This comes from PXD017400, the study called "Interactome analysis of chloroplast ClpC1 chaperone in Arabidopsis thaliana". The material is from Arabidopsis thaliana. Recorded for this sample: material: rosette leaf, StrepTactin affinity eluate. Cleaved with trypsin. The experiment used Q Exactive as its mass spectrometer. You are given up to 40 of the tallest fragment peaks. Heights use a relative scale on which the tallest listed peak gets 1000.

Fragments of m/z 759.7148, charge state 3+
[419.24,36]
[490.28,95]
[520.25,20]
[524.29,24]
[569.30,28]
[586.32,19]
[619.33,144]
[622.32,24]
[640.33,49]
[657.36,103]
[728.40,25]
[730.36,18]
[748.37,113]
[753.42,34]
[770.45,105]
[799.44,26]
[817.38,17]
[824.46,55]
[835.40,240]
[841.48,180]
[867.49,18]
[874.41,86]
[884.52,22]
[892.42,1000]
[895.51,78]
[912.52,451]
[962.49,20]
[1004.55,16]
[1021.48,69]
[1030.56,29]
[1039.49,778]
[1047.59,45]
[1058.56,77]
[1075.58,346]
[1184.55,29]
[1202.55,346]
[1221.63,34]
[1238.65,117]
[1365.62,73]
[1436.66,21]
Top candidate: SELAK(+57.02)ALAAYYFGSEEAMIR
Probability correct: 40%
Close rivals: (+57.02)-SELAKALAAYYFGSEEAMIR (prob. 20%); SE(+57.02)LAKALAAYYFGSEEAMIR (prob. 15%); none of these (prob. 25%)
Measured neutral mass: 2276.123 Da
Peak annotations, taking the likeliest candidate:
mz,ion
419.24,y3
490.28,y4
619.33,y5
748.37,y6
835.40,y7
892.42,y8
1039.49,y9
520.25,y9^2+
1202.55,y10
1365.62,y11
1436.66,y12
586.32,b5
657.36,b6
770.45,b7
841.48,b8
912.52,b9
1075.58,b10
1238.65,b11
730.36,y6-18
817.38,y7-18
874.41,y8-18
1021.48,y9-18
1184.55,y10-18
569.30,b5-17
640.33,b6-17
824.46,b8-17
1058.56,b10-17
884.52,a9
1047.59,a10